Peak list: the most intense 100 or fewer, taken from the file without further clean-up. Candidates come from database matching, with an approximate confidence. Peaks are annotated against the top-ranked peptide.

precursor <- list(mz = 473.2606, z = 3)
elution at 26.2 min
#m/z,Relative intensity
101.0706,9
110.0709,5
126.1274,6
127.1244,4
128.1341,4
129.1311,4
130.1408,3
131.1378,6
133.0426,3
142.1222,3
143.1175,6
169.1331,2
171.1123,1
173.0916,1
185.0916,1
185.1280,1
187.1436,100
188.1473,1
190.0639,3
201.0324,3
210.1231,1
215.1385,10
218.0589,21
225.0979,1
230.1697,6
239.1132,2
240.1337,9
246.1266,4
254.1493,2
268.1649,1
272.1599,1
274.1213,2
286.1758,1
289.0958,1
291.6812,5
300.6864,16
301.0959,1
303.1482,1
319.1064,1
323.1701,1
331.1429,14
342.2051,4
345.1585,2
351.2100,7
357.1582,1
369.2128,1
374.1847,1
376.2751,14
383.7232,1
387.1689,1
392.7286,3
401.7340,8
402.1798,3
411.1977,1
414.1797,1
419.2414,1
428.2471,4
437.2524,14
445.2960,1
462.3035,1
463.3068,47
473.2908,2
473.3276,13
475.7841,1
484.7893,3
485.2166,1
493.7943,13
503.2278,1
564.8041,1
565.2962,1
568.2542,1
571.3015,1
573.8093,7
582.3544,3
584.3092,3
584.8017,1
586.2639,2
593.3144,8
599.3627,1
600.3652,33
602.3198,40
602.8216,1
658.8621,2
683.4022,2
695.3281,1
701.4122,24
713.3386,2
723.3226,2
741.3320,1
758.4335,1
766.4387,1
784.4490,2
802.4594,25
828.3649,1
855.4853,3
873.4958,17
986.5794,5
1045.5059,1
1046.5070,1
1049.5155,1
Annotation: 376.2751: y1+ | 463.3068: y2+ | 600.3652: y3+ | 300.6864: y3++ | 701.4122: y4+ | 351.2100: y4++ | 802.4594: y5+ | 401.7340: y5++ | 873.4958: y6+ | 437.2524: y6++ | 986.5794: y7+ | 493.7943: y7++ | 573.8093: y8++ | 602.3198: y9++ | 658.8621: y10++ | 215.1385: b2+ | 272.1599: b3+ | 445.2960: y2-H2O+ | 582.3544: y3-H2O+ | 291.6812: y3-H2O++ | 683.4022: y4-H2O+ | 342.2051: y4-H2O++ | 784.4490: y5-H2O+ | 392.7286: y5-H2O++ | 855.4853: y6-H2O+ | 428.2471: y6-H2O++ | 484.7893: y7-H2O++ | 564.8041: y8-H2O++ | 565.2962: y8-NH3++ | 593.3144: y9-H2O++ | 254.1493: b3-H2O+ | 414.1797: b4-H2O+ | 187.1436: a2+ | 143.1175: internal LG-CO | 171.1123: internal LG | 173.0916: internal AT | 185.1280: internal LA | 190.0639: internal GC(cam)-CO | 218.0589: internal GC(cam) | 225.0979: internal HS | 239.1132: internal TH | 246.1266: internal C(cam)L-CO | 268.1649: internal LAT-H2O | 274.1213: internal C(cam)L | 286.1758: internal LAT | 331.1429: internal LGC(cam) | 345.1585: internal C(cam)LA | 402.1798: internal GC(cam)LA | 411.1977: internal ATTH | 110.0709: immonium H | 133.0426: immonium C(cam) | 230.1697: intact tag | 126.1274: reporter ion | 127.1244: reporter ion | 128.1341: reporter ion | 129.1311: reporter ion | 130.1408: reporter ion | 131.1378: reporter ion | 188.1473: a2+ isotope | 602.8216: y9++ isotope
Peptide: TLGC(cam)LATTHSK(tmt)
Confidence: 99%
Mods: carbamidomethylation on C4 and a TMT 6/10/11-plex tag on K11
Molecular formula: C57[13C]4H105N16[15N]O19S
Calculated mass: 1416.7598 Da
Error: +0.1 ppm
Share of listed intensity explained: 87%
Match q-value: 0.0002
Protein: 4-aminobutyrate aminotransferase, mitochondrial (ABAT, A0ABI7WPM3)
Location: 221-231
Precursor neutral mass: 1416.760 Da

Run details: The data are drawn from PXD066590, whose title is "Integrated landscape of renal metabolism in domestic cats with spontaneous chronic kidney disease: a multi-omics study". The sample originates from Felis catus. Protease for the digest: trypsin. Acquisition was done on Orbitrap Fusion Lumos.